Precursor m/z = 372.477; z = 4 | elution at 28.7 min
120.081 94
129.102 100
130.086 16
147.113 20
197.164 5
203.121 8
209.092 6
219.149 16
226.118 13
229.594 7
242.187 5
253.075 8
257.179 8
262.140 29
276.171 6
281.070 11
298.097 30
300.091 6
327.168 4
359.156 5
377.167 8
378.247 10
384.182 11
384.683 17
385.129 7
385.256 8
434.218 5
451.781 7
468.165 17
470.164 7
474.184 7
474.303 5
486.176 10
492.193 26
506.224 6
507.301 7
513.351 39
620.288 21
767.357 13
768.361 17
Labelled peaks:
147.113: y1
513.351: y4
257.179: y4 2+
378.247: y6 2+
451.781: y7 2+
242.187: b2
129.102: y1-H2O
130.086: y1-NH3
507.301: y8-NH3 2+
120.081: imm(F)
Possible identities:
#1 KLTNQFNKPLRK 0.90
PTMs: none
Calculated monoisotopic mass: 1485.8780 Da
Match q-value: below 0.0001
Neutral mass: 1485.879 Da
Order not fixed by the main ion series: K1-L2, T3-Q5, N7-K8, P9-R11

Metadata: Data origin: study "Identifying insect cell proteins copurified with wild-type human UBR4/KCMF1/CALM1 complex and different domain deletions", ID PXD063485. The sample was taken from Trichoplusia ni. Sample details: strain: High Five cells; material: purified recombinant human UBR4/KCMF1/CALM1 complex with copurified insect proteins; extract: HisTrap affinity and size-exclusion purification. Cleavage enzyme: trypsin. Run on Orbitrap Exploris 480, fragmented with HCD.